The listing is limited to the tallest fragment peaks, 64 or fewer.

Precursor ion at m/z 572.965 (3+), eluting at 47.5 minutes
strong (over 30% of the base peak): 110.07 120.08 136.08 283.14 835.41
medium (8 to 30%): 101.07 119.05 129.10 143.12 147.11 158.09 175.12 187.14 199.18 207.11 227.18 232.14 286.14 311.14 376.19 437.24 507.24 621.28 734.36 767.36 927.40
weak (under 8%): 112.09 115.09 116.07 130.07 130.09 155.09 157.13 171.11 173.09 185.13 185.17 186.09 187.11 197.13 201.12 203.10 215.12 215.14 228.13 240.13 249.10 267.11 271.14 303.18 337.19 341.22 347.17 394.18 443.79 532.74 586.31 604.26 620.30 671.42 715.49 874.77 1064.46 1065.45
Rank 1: ILLLAEHC[Carbamidomethyl]FSTEQR [secure, 99%]
Molecular formula: C75H121N21O23S
Theoretical neutral mass: 1715.8665 Da
Share of listed intensity explained: 33%
Precursor neutral mass: 1715.873 Da
Order not shown by the fragments: L3-E6, S10-E12
Peak assignments: 175.12 y1, 303.18 y2, 620.30 y5, 767.36 y6, 927.40 y7, 1064.46 y8, 532.74 y8(2+), 227.18 b2, 158.09 y1-NH3, 199.18 a2, 101.07 immonium Q, 110.07 immonium H, 112.09 immonium R-NH3, 120.08 immonium F
Further peaks fit a co-eluting peptide: YFTLNMGSGR (2+, m/z 573.28): 232.14 y2, 311.14 b2, 376.19 y4, 507.24 y5, 621.28 y6, 734.36 y7, 835.41 y8

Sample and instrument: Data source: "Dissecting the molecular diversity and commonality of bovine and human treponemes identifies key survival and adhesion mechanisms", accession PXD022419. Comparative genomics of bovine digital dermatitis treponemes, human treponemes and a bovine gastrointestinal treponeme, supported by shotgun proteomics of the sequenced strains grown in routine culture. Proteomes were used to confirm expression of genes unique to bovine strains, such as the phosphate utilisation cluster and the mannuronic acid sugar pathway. Digestion protease: trypsin. Instrument: Q Exactive.